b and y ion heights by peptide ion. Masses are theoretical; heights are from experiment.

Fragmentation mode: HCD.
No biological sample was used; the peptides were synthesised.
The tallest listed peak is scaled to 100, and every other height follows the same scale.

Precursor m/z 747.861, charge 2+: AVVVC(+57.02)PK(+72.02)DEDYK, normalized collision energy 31
1423.677:4.13 "y(11)+"
966.441:93.70 "y(7)+"
941.476:4.43 "b(8)+"
869.389:4.17 "y(6)+"
669.273:16.48 "y(5)+"
662.808:10.39 "y(10)++"
483.724:11.48 "y(7)++"
369.250:20.92 "b(4)+"
310.176:23.86 "y(2)+"
270.181:69.19 "b(3)+"
171.113:96.88 "b(2)+"
147.113:100.00 "y(1)+"

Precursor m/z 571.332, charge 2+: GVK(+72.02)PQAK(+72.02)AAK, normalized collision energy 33
985.568:9.05 "y(8)+"
785.452:100.00 "y(7)+"
688.399:5.80 "y(6)+"
653.362:0.58 "b(6)+"
560.340:10.10 "y(5)+"
498.280:1.49 "b(9)++"
493.287:13.90 "y(8)++"
489.303:4.89 "y(4)+"
393.229:8.77 "y(7)++"
357.213:17.43 "b(3)+"
289.187:2.68 "y(3)+"
218.150:1.97 "y(2)+"
157.097:6.28 "b(2)+"
147.113:5.79 "y(1)+"

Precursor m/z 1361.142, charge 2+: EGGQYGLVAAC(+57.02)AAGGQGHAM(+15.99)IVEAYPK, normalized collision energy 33
1615.790:5.69 "y(16)+"
1544.753:9.30 "y(15)+"
1473.715:9.70 "y(14)+"
1416.694:7.51 "y(13)+"
1362.611:8.34 "b(15)+"
1305.589:4.68 "b(14)+"
1231.614:8.85 "y(11)+"
1174.593:4.29 "y(10)+"
1037.534:5.99 "y(9)+"
966.496:7.79 "y(8)+"
946.463:6.86 "b(10)+"
875.426:14.12 "b(9)+"
819.461:6.70 "y(7)+"
804.389:16.06 "b(8)+"
706.377:11.08 "y(6)+"
705.320:27.51 "b(7)+"
607.309:19.75 "y(5)+"
592.236:13.53 "b(6)+"
535.215:10.20 "b(5)+"
478.266:17.99 "y(4)+"
407.229:24.57 "y(3)+"
372.151:18.84 "b(4)+"
244.166:100.00 "y(2)+"
187.071:3.99 "b(2)+"
147.113:10.89 "y(1)+"

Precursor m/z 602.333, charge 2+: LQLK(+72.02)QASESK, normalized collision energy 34
962.515:100.00 "y(8)+"
849.431:67.82 "y(7)+"
649.315:41.94 "y(6)+"
521.257:50.63 "y(5)+"
485.764:2.74 "b(8)++"
450.219:30.00 "y(4)+"
363.187:5.98 "y(3)+"
355.234:12.67 "b(3)+"
242.150:89.94 "b(2)+"
234.145:33.03 "y(2)+"
147.113:25.54 "y(1)+"

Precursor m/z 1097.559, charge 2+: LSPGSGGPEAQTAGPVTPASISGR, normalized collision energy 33
1752.887:5.12 "y(19)+"
1695.866:6.73 "y(18)+"
1638.845:14.11 "y(17)+"
1412.749:29.25 "y(15)+"
1341.712:35.84 "y(14)+"
1213.654:66.06 "y(13)+"
1112.606:59.13 "y(12)+"
1041.569:100.00 "y(11)+"
997.500:69.43 "y(22)++"
984.547:43.70 "y(10)+"
853.405:7.65 "b(10)+"
819.926:5.61 "y(17)++"
788.426:31.64 "y(8)+"
687.378:87.65 "y(7)+"
590.326:4.33 "y(6)+"
519.289:14.82 "y(5)+"
432.257:8.23 "y(4)+"
355.198:6.82 "b(4)+"
319.172:27.27 "y(3)+"
232.140:4.02 "y(2)+"
201.123:8.28 "b(2)+"
175.119:16.17 "y(1)+"

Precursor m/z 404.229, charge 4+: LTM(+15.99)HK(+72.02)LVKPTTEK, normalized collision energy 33
915.551:11.99 "y(8)+"
802.467:9.78 "y(7)+"
703.398:28.69 "y(6)+"
699.349:22.60 "b(5)+"
626.867:44.38 "y(10)++"
575.304:100.00 "y(5)+"
558.337:23.58 "y(9)++"
500.941:7.91 "y(12)+++"
478.251:30.37 "y(4)+"
418.247:20.10 "y(10)+++"
377.203:28.17 "y(3)+"
288.155:33.23 "y(5)++"
276.155:14.73 "y(2)+"
147.113:55.13 "y(1)+"

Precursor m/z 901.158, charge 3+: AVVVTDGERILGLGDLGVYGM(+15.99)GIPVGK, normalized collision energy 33
1093.571:0.51 "y(11)+"
1040.573:0.58 "b(10)+"
927.489:0.38 "b(9)+"
771.388:0.55 "b(8)+"
746.397:0.33 "y(15)++"
570.361:7.21 "y(6)+"
513.340:3.86 "y(5)+"
469.244:0.48 "y(9)++"
400.255:100.00 "y(4)+"
303.203:4.13 "y(3)+"
270.181:18.57 "b(3)+"
204.134:23.97 "y(2)+"
171.113:3.01 "b(2)+"
147.113:3.10 "y(1)+"

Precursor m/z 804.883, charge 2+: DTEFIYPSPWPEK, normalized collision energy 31
1392.683:0.91 "y(11)+"
1263.641:8.48 "y(10)+"
1236.557:1.40 "b(10)+"
1116.572:23.19 "y(9)+"
1050.478:1.08 "b(9)+"
1003.488:85.01 "y(8)+"
953.425:0.81 "b(8)+"
840.425:100.00 "y(7)+"
769.340:5.10 "b(6)+"
743.372:14.66 "y(6)+"
656.340:49.00 "y(5)+"
606.277:12.41 "b(5)+"
559.287:9.81 "y(4)+"
502.248:4.32 "y(8)++"
493.193:58.15 "b(4)+"
420.716:6.42 "y(7)++"
373.208:83.98 "y(3)+"
372.190:7.08 "y(6)++"
346.124:88.62 "b(3)+"
276.155:9.36 "y(2)+"
217.082:31.98 "b(2)+"
147.113:26.81 "y(1)+"